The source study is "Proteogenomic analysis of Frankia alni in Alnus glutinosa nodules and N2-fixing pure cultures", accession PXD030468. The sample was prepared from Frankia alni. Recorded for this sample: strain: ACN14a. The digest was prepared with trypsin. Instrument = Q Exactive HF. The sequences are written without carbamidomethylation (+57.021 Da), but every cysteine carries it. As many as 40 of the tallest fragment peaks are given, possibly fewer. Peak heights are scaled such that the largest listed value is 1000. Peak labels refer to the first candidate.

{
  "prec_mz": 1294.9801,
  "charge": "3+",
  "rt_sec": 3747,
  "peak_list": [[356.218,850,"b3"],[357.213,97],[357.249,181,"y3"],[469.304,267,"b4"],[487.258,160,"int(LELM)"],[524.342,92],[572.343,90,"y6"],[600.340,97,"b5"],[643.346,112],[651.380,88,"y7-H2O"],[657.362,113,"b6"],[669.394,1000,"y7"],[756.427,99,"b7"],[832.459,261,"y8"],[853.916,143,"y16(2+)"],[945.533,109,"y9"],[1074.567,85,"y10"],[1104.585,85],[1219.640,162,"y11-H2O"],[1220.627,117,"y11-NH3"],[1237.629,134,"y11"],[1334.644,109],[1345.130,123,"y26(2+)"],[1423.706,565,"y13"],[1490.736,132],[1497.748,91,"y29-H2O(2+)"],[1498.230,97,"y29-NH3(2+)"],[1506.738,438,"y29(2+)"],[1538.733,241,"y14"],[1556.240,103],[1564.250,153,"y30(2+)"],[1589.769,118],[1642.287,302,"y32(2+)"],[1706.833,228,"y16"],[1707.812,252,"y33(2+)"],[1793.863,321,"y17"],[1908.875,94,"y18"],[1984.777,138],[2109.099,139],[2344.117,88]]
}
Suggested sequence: ILELMGVDPLILGDHSSALDSPAN[+0.9840]GEYELYPGGTPLK
Estimated probability: 0.99
Calculated monoisotopic mass: 3881.9285 Da | Explained intensity: 85% | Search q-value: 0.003 | Protein match: Nitrogenase molybdenum-iron protein beta chain (nifK, Q0RAV6) | Protein positions: 252-288 | Precursor neutral mass: 3881.918 Da | Order not fixed by the main ion series: I1-E3, P9-I11, L12-L19, P22-A23, G25-E26, G32-T34, P35-K37